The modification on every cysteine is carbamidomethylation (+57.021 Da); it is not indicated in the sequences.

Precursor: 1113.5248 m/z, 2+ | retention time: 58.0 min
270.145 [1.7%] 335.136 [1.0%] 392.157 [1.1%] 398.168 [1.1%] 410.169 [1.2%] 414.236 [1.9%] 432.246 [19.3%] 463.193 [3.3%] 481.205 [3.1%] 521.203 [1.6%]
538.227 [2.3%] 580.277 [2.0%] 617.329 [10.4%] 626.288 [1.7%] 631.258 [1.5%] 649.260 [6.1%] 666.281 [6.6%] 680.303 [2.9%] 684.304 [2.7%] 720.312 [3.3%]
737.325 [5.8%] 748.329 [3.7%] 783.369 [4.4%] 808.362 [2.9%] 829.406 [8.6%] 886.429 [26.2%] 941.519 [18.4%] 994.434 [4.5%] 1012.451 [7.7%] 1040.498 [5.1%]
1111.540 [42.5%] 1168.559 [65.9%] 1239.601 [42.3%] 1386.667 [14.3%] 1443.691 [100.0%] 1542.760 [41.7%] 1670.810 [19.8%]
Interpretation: no confident match

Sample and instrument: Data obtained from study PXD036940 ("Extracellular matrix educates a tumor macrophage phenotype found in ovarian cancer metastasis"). The sample material stems from Homo sapiens. Experimental condition: clinical group: ovarian cancer metastasis; extract: ECM enrichment, urea solubilization, trypsin digest. The protein sample was treated with trypsin for digestion. Run on Q Exactive.